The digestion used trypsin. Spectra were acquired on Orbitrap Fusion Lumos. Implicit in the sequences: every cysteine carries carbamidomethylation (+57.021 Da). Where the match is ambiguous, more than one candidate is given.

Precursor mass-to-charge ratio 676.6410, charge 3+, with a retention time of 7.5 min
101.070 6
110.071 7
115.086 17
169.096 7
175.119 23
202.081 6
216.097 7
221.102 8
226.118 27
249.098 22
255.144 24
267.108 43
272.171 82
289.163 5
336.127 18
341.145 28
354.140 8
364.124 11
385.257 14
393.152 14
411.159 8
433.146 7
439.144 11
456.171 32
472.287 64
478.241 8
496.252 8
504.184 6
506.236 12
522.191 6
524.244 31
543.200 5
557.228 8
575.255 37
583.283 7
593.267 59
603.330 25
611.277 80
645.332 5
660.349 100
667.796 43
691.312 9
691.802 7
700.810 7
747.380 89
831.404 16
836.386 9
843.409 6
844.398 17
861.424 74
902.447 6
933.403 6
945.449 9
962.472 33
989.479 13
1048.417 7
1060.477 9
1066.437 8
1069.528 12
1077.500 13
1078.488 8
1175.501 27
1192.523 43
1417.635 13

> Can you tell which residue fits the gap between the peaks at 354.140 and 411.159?
That is a gap of 57.019, so it matches glycine (G) (residue mass 57.021).

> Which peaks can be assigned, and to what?
101.070: Q immonium | 110.071: H immonium | 175.119: y1 | 202.081: int(NS) | 216.097: int(TN) | 226.118: int(PQ) | 249.098: b2-H2O | 255.144: y2-NH3 | 267.108: b2 | 272.171: y2 | 336.127: b3-H2O | 341.145: int(PQD) | 354.140: b3 | 385.257: y3 | 393.152: b4-H2O | 411.159: b4 | 456.171: int(PQDD) | 472.287: y4 | 496.252: a5 | 506.236: b5-H2O | 524.244: b5 | 583.283: a6 | 593.267: b6-H2O | 603.330: y5 | 611.277: b6 | 660.349: y6 | 700.810: y13-NH3 2+ | 747.380: y7 | 836.386: b8 | 843.409: y8-H2O | 844.398: y8-NH3 | 861.424: y8 | 933.403: b9-H2O | 945.449: y9-NH3 | 962.472: y9 | 1060.477: y10-NH3 | 1066.437: b10 | 1077.500: y10 | 1175.501: y11-NH3 | 1192.523: y11 | 1417.635: y13

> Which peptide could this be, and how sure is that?
1) EHSGLSPQDDTNSGMSIPR (prob. 99%)

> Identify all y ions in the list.
y1, y2, y3, y4, y5, y6, y7, y8, y9, y10, y11 and y13.

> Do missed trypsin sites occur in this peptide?
Zero.